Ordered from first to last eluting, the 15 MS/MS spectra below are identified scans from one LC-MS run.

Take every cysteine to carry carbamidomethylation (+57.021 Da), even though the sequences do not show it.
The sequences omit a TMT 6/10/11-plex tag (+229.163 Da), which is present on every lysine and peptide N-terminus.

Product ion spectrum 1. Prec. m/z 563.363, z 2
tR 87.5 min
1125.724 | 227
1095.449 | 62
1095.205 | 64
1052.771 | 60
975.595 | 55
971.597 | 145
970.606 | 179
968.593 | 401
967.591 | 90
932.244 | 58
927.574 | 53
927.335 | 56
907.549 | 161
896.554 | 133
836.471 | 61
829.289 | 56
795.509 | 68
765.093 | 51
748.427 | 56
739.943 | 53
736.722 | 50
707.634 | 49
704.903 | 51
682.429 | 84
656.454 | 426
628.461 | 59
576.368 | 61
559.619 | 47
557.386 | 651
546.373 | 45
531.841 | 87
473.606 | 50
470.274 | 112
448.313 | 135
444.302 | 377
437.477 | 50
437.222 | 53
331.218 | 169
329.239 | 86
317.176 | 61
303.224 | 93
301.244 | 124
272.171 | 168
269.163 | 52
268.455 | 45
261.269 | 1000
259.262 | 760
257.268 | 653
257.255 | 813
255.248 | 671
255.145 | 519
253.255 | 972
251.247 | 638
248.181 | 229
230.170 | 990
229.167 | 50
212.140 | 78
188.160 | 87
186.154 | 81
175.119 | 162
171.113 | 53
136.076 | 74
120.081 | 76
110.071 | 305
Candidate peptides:
- TLLVPTPR | very strong
Modifications: only the fixed ones
Calculated mass: 1124.7120 Da
Neutral mass: 1124.711 Da
Peak annotations: 175.119 y1 | 230.170 whole tag | 255.145 y2-NH3 | 272.171 y2 | 303.224 a1 | 331.218 b1 | 444.302 b2 | 470.274 y4 | 557.386 b3 | 628.461 a4 | 656.454 b4 | 682.429 y6 | 795.509 y7 | 1125.724 prec

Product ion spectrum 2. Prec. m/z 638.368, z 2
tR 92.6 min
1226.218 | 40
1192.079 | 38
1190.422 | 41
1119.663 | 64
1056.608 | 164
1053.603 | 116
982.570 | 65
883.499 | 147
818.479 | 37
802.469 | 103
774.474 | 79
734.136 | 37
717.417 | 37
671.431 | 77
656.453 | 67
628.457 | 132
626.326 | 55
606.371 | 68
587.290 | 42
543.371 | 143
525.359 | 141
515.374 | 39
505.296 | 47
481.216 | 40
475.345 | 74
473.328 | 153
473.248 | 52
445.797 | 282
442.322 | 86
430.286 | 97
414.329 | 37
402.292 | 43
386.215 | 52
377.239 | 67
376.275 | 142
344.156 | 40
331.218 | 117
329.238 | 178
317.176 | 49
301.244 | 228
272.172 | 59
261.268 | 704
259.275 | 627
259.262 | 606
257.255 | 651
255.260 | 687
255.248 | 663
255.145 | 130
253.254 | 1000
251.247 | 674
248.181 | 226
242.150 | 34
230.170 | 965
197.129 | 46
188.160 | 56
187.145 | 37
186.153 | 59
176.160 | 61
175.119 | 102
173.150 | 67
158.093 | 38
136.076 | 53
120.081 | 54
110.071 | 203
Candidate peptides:
- VITIM[Oxidation]SNPR | strong
Modifications: oxidation on M5
Calculated mass: 1274.7219 Da
Neutral mass: 1274.721 Da
Peak annotations: 158.093 y1-NH3 | 175.119 y1 | 230.170 whole tag | 255.145 y2-NH3 | 272.172 y2 | 301.244 a1 | 329.238 b1 | 386.215 y3 | 414.329 a2 | 442.322 b2 | 473.248 y4 | 515.374 a3 | 525.359 b3-H2O | 543.371 b3 | 606.371 prec-CH4SO++ | 628.457 a4 | 656.453 b4 | 883.499 y8-CH4SO

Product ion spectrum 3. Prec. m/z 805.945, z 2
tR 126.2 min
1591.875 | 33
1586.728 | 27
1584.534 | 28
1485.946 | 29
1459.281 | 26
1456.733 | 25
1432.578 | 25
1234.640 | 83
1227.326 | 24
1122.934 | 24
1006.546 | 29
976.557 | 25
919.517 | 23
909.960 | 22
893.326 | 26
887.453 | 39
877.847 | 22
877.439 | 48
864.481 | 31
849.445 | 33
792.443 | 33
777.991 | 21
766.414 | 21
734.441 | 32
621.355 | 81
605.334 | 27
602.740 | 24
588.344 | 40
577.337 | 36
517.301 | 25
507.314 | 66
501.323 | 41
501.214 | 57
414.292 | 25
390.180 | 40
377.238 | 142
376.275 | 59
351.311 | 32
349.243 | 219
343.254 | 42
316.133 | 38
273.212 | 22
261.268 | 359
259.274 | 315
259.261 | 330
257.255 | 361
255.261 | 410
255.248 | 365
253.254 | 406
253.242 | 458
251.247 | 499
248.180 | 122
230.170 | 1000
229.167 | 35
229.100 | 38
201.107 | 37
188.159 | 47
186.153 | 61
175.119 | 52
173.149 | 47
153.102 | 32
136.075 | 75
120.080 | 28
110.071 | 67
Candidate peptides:
- FPMSGQINMK | strong
Modifications: only the fixed ones
Calculated mass: 1609.8726 Da
Neutral mass: 1609.875 Da
Peak annotations: 120.080 imm(F) | 230.170 whole tag | 349.243 a1 | 376.275 y1 | 377.238 b1 | 507.314 y2 | 577.337 a3 | 605.334 b3 | 621.355 y3 | 734.441 y4 | 849.445 a6 | 877.439 b6 | 919.517 y6 | 1006.546 y7 | 1234.640 y9

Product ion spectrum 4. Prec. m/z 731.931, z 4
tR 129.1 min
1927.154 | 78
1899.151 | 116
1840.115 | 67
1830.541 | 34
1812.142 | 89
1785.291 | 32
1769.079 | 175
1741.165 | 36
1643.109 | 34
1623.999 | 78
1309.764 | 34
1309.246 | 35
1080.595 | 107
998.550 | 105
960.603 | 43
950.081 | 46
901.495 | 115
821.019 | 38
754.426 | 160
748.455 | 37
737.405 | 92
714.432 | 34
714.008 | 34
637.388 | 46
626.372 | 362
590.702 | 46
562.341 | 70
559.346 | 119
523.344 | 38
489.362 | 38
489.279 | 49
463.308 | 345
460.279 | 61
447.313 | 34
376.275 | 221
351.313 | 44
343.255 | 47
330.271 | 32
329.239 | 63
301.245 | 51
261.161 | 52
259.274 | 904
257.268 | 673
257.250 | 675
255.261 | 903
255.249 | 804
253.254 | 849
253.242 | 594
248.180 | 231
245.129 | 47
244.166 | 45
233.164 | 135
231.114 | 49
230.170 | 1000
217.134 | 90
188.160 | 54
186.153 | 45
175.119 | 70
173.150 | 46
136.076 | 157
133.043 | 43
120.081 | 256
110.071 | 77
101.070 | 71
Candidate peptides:
- VMVLRDQIKVQASPFQYSK | very strong
Modifications: only the fixed ones
Calculated mass: 2923.6926 Da
Neutral mass: 2923.695 Da
Peak annotations: 101.070 imm(Q) | 120.081 imm(F) | 136.076 imm(Y) | 230.170 whole tag | 301.245 a1 | 329.239 b1 | 376.275 y1 | 460.279 b2 | 463.308 y2 | 559.346 b3 | 626.372 y3 | 714.432 internal-DQIK | 737.405 y4-NH3 | 754.426 y4 | 821.019 b10++ | 901.495 y5 | 998.550 y6 | 1623.999 b10-NH3 | 1769.079 b11 | 1840.115 b12 | 1899.151 a13 | 1927.154 b13

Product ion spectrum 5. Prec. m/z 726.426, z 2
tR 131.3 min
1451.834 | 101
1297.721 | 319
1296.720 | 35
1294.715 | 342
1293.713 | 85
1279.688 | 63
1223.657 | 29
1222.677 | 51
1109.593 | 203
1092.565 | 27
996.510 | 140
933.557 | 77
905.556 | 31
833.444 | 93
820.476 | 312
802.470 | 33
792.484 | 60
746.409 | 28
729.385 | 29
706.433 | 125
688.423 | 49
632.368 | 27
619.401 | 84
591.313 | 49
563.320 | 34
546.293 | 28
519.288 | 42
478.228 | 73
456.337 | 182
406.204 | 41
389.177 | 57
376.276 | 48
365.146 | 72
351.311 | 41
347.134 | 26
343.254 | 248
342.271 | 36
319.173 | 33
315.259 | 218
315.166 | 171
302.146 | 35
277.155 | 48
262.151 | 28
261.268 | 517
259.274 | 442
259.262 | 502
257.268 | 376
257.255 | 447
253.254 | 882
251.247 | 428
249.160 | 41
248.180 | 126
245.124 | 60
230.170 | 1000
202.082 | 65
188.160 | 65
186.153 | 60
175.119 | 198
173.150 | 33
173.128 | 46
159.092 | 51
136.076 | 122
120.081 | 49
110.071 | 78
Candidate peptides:
- ILYSNLISGSR | very strong
Modifications: only the fixed ones
Calculated mass: 1450.8347 Da
Neutral mass: 1450.837 Da
Peak annotations: 136.076 imm(Y) | 175.119 y1 | 230.170 whole tag | 245.124 y2-NH3 | 262.151 y2 | 302.146 y3-NH3 | 315.166 internal-SNL | 315.259 a1 | 319.173 y3 | 343.254 b1 | 347.134 internal-YSN-H2O | 365.146 internal-YSN | 389.177 y4-NH3 | 406.204 y4 | 456.337 b2 | 478.228 internal-LYSN | 519.288 y5 | 546.293 y10-H2O++ | 619.401 b3 | 632.368 y6 | 688.423 b4-H2O | 706.433 b4 | 729.385 y7-NH3 | 746.409 y7 | 792.484 a5 | 802.470 b5-H2O | 820.476 b5 | 833.444 y8 | 933.557 b6 | 996.510 y9 | 1092.565 y10-NH3 | 1109.593 y10 | 1451.834 prec

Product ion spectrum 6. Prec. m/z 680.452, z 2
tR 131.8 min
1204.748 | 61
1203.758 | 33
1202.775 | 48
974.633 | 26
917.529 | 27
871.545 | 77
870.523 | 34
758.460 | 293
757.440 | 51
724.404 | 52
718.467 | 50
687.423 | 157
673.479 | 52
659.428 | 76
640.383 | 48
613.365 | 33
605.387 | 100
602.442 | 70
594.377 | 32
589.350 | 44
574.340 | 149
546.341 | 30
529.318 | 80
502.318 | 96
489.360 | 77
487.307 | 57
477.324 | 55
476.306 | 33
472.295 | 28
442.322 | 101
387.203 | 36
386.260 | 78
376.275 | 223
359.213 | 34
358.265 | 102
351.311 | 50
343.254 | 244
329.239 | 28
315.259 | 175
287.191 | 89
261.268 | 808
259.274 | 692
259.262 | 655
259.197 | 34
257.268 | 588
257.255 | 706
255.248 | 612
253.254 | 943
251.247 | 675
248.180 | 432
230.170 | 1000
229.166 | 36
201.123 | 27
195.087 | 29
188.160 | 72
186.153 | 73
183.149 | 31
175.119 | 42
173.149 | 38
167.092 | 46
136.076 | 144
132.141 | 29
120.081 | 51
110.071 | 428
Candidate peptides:
- GVTSLALLK | strong
Modifications: only the fixed ones
Calculated mass: 1358.8903 Da
Neutral mass: 1358.889 Da
Peak annotations: 230.170 whole tag | 259.197 a1 | 287.191 b1 | 358.265 a2 | 376.275 y1 | 386.260 b2 | 487.307 b3 | 489.360 y2 | 546.341 a4 | 574.340 b4 | 602.442 y3 | 659.428 a5 | 673.479 y4 | 687.423 b5 | 758.460 b6 | 871.545 b7

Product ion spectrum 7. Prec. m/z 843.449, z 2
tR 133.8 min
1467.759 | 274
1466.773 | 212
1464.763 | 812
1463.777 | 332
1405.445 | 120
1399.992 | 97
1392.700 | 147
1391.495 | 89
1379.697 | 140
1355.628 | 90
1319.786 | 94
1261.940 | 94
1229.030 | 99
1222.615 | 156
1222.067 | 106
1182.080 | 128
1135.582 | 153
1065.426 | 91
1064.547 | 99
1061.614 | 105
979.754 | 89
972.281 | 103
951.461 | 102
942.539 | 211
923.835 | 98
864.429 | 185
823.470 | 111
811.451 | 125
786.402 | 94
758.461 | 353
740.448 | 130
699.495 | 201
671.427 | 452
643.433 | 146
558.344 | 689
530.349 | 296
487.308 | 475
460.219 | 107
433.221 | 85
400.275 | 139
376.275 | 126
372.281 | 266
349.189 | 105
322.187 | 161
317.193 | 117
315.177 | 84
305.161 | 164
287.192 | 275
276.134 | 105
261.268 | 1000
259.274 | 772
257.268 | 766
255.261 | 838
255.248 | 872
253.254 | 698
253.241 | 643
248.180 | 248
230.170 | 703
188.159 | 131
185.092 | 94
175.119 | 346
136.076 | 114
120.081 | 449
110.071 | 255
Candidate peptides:
- GLSAISPSFQM[Oxidation]FR | very strong
Modifications: oxidation on M11
Calculated mass: 1684.8810 Da
Neutral mass: 1684.883 Da
Peak annotations: 120.081 imm(F) | 175.119 y1 | 230.170 whole tag | 287.192 b1 | 305.161 y2-NH3 | 322.187 y2 | 372.281 a2 | 400.275 b2 | 460.219 internal-PSFQ | 487.308 b3 | 530.349 a4 | 558.344 b4 | 643.433 a5 | 671.427 b5 | 740.448 b6-H2O | 758.461 b6 | 811.451 prec-CH4SO++ | 942.539 b8 | 951.461 y8-CH4SO | 1064.547 y9-CH4SO | 1135.582 y10-CH4SO | 1222.615 y11-CH4SO

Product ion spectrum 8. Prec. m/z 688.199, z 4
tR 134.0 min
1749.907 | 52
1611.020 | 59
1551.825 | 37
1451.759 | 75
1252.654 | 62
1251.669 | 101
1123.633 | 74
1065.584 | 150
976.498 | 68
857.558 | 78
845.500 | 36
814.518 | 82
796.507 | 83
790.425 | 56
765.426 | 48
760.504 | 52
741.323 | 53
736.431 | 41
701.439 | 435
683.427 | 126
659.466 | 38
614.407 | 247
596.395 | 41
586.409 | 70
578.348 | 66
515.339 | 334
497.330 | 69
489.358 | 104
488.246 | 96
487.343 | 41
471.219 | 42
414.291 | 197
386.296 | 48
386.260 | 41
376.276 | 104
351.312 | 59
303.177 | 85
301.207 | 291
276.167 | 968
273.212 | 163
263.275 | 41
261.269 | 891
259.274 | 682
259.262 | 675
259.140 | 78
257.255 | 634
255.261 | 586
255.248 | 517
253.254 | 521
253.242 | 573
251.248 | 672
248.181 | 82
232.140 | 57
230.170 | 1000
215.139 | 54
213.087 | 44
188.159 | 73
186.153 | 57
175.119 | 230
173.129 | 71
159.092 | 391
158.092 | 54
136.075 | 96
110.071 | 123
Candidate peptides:
- VKPGSIKPDIGLPTGLIK | strong
Modifications: only the fixed ones
Calculated mass: 2748.7652 Da
Neutral mass: 2748.767 Da
Peak annotations: 230.170 whole tag | 376.276 y1 | 489.358 y2 | 659.466 y4 | 760.504 y5 | 796.507 b9-H2O++ | 857.558 y6

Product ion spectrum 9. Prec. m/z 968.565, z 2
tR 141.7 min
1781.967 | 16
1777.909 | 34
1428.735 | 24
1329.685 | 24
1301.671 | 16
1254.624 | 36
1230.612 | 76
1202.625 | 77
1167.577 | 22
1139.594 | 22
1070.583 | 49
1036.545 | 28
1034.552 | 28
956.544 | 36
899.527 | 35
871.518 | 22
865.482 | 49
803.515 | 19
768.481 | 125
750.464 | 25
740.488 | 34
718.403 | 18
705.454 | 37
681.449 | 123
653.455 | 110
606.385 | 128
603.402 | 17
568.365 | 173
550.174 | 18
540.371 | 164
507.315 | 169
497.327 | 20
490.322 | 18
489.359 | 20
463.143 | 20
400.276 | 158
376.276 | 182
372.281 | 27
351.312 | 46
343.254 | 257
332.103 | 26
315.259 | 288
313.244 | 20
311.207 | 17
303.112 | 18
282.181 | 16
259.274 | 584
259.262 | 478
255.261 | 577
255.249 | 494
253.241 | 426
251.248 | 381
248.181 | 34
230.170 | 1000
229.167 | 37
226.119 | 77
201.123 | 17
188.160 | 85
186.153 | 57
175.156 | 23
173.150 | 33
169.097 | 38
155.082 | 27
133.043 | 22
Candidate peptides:
- LFGGNSQTVSLNIK | strong
Modifications: only the fixed ones
Calculated mass: 1935.1195 Da
Neutral mass: 1935.115 Da
Peak annotations: 230.170 whole tag | 315.259 a1 | 343.254 b1 | 376.276 y1 | 489.359 y2 | 490.322 b2 | 603.402 y3 | 718.403 b5 | 803.515 y5 | 1034.552 b8 | 1202.625 b10-H2O
Likely also present: LGPALSMGNCVVMK [z=2] - 400.276 b2 | 497.327 b3 | 507.315 y2 | 568.365 b4 | 606.385 y3 | 681.449 b5 | 705.454 y4 | 768.481 b6 | 865.482 y5 | 899.527 b7 | 956.544 b8 | 1036.545 y7 | 1070.583 b9 | 1230.612 b10 | 1254.624 y9 | 1329.685 b11

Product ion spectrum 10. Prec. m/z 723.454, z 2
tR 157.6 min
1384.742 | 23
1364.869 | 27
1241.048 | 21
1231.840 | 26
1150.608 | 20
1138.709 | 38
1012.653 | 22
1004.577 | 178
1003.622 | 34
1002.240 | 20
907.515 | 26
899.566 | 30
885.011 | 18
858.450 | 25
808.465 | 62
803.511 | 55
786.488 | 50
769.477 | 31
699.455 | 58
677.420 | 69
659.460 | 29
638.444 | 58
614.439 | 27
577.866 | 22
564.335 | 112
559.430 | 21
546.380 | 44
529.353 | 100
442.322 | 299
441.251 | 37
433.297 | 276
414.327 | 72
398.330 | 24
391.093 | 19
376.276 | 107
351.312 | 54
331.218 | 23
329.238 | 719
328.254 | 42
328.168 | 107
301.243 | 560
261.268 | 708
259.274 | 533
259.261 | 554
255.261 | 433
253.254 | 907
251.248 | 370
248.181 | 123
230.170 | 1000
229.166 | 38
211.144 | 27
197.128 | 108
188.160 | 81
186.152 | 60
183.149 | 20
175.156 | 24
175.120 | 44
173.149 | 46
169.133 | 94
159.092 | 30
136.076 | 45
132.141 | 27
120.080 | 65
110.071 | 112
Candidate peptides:
- VIPVMLMGK | very strong
Modifications: only the fixed ones
Calculated mass: 1444.8915 Da
Neutral mass: 1444.893 Da
Peak annotations: 230.170 whole tag | 301.243 a1 | 328.168 internal-PVM | 329.238 b1 | 376.276 y1 | 414.327 a2 | 433.297 y2 | 441.251 internal-IPVM | 442.322 b2 | 564.335 y3 | 638.444 b4 | 677.420 y4 | 769.477 b5 | 808.465 y5 | 1004.577 y7
Likely also present: VISIGSLIGK [z=2] - 529.353 b3 | 546.380 y3 | 659.460 y4 | 699.455 b5 | 786.488 b6 | 1012.653 b8

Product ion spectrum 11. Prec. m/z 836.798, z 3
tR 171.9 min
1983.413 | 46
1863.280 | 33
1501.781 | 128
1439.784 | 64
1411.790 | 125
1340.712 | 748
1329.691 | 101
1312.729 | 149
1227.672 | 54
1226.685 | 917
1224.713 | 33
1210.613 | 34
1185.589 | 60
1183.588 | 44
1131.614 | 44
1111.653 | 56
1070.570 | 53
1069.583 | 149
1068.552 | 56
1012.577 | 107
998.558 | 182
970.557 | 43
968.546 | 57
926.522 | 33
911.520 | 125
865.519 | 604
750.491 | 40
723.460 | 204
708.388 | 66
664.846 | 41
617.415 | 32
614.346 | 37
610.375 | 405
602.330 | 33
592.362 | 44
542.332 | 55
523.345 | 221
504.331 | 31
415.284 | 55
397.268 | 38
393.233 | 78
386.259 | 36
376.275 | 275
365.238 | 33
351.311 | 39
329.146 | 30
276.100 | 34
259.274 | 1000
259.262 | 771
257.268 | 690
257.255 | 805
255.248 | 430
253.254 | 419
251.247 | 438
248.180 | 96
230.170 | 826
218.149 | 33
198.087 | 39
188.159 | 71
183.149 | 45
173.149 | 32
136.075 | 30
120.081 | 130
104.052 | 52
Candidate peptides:
- YKDFVDNVASGMLSFK | very strong
Modifications: only the fixed ones
Calculated mass: 2507.3703 Da
Neutral mass: 2507.372 Da
Peak annotations: 104.052 imm(M) | 120.081 imm(F) | 136.075 imm(Y) | 230.170 whole tag | 276.100 internal-SGM | 329.146 internal-VDN | 365.238 a1 | 376.275 y1 | 393.233 b1 | 523.345 y2 | 592.362 y3-H2O | 610.375 y3 | 723.460 y4 | 750.491 b2 | 865.519 b3 | 911.520 y6 | 998.558 y7 | 1012.577 b4 | 1069.583 y8 | 1111.653 b5 | 1226.685 b6 | 1312.729 a7 | 1340.712 b7 | 1411.790 a8 | 1439.784 b8

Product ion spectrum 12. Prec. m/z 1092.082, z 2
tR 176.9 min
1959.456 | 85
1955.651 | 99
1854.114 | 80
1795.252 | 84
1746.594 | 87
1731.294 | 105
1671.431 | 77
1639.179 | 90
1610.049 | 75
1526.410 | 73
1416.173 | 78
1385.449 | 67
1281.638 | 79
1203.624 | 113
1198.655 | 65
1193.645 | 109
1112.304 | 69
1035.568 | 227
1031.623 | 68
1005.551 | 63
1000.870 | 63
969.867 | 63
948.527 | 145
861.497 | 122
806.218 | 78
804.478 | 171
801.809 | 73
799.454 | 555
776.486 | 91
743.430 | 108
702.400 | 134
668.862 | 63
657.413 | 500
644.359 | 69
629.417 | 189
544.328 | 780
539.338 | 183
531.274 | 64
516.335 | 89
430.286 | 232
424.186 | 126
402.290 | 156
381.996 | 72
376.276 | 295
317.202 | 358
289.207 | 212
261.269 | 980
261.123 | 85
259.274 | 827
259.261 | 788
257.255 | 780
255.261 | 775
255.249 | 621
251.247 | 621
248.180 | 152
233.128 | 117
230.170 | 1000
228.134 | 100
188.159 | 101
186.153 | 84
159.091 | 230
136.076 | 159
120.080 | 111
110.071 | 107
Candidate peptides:
- SLNLFGSSWYPYYK | very strong
Modifications: only the fixed ones
Calculated mass: 2182.1505 Da
Neutral mass: 2182.149 Da
Peak annotations: 120.080 imm(F) | 136.076 imm(Y) | 159.091 imm(W) | 230.170 whole tag | 289.207 a1 | 317.202 b1 | 376.276 y1 | 402.290 a2 | 424.186 internal-YPY | 430.286 b2 | 516.335 a3 | 539.338 y2 | 544.328 b3 | 629.417 a4 | 657.413 b4 | 702.400 y3 | 776.486 a5 | 799.454 y4 | 804.478 b5 | 861.497 b6 | 948.527 b7 | 1035.568 b8 | 1203.624 b9-H2O

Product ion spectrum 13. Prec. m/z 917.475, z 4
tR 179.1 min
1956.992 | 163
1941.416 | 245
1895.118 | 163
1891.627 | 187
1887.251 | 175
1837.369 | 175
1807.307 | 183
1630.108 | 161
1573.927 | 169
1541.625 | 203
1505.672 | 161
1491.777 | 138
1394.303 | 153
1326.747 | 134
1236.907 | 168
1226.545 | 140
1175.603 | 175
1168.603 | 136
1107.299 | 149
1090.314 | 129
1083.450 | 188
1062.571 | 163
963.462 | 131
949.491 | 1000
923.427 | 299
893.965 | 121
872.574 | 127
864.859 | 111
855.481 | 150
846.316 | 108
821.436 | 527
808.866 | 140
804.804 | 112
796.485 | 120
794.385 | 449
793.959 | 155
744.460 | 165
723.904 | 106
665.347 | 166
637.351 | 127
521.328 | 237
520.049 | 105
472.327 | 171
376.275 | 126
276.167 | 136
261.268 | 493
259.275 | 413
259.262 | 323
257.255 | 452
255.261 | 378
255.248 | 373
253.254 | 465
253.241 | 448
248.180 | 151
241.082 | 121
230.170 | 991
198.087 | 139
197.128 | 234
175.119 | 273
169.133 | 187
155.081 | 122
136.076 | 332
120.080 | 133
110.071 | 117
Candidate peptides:
- GYSQEECLQYKPVVYSNTIQSMMAIIR | strong
Modifications: only the fixed ones
Calculated mass: 3665.8661 Da
Neutral mass: 3665.871 Da
Peak annotations: 136.076 imm(Y) | 175.119 y1 | 230.170 whole tag | 472.327 y4 | 637.351 a4 | 665.347 b4 | 794.385 b5 | 821.436 y7 | 923.427 b6 | 949.491 y8 | 1062.571 y9 | 1083.450 b7

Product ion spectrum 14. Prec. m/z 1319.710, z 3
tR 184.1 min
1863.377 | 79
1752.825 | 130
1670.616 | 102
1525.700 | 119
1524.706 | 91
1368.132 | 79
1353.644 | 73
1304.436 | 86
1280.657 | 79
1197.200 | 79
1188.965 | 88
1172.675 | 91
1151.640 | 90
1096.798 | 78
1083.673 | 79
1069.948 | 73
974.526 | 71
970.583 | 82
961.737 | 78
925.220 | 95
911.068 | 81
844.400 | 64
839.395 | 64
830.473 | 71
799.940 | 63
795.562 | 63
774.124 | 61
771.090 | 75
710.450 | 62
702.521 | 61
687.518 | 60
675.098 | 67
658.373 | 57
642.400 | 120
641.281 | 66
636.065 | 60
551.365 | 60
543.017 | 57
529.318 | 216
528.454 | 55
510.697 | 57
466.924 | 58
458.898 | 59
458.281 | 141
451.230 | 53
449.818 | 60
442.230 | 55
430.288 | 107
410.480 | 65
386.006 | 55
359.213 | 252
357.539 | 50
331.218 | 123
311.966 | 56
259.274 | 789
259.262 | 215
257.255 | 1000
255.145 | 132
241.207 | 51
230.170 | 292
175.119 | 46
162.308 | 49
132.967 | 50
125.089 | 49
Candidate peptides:
- EVALTSGSVVKFDSILTNIGNGYNANSGVFTAPR | strong
Modifications: only the fixed ones
Calculated mass: 3956.1049 Da
Neutral mass: 3956.108 Da
Peak annotations: 175.119 y1 | 230.170 whole tag | 255.145 y2-NH3 | 331.218 a1 | 359.213 b1 | 430.288 a2 | 458.281 b2 | 529.318 b3 | 642.400 b4 | 830.473 b6 | 974.526 b8 | 1151.640 b18-H2O++ | 1172.675 b10 | 1353.644 y13 | 1524.706 y15 | 1525.700 y15 isotope

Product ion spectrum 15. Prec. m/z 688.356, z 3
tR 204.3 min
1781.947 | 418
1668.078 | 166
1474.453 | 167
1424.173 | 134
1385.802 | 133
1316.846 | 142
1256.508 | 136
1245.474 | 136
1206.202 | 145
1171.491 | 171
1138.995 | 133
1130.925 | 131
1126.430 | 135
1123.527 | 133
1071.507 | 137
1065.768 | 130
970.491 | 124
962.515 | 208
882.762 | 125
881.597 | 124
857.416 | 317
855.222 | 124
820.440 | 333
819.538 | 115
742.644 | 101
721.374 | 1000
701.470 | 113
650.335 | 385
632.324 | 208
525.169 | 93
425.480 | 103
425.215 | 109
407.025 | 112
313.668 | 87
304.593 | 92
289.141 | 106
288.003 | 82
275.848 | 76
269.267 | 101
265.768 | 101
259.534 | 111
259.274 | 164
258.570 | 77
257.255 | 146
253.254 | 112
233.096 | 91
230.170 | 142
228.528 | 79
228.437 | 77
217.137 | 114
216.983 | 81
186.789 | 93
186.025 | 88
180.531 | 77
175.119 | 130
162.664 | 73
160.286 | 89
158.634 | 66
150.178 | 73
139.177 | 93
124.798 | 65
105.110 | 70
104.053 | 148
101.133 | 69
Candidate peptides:
- MSTTAVAAMLSTMLYSR | very strong
Modifications: only the fixed ones
Calculated mass: 2062.0464 Da
Neutral mass: 2062.046 Da
Peak annotations: 104.053 imm(M) | 175.119 y1 | 230.170 whole tag | 425.215 y3 | 632.324 b4-H2O | 650.335 b4 | 721.374 b5 | 820.440 b6 | 857.416 y7 | 962.515 b8 | 970.491 y8

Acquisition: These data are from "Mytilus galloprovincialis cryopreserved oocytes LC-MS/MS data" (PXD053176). Sample species: Mytilus galloprovincialis. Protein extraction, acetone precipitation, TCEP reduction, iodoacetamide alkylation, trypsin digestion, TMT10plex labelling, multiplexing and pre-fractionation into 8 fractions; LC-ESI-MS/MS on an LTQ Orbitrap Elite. Sample details: material: oocytes; multiplexed conditions: seawater control, DMSO 1.5 M, ethylene glycol 1.5 M, each cryoprotectant with flash freezing or monitored slow freezing; fraction: 8. The proteins underwent trypsin digestion. The instrument used was LTQ Orbitrap Elite.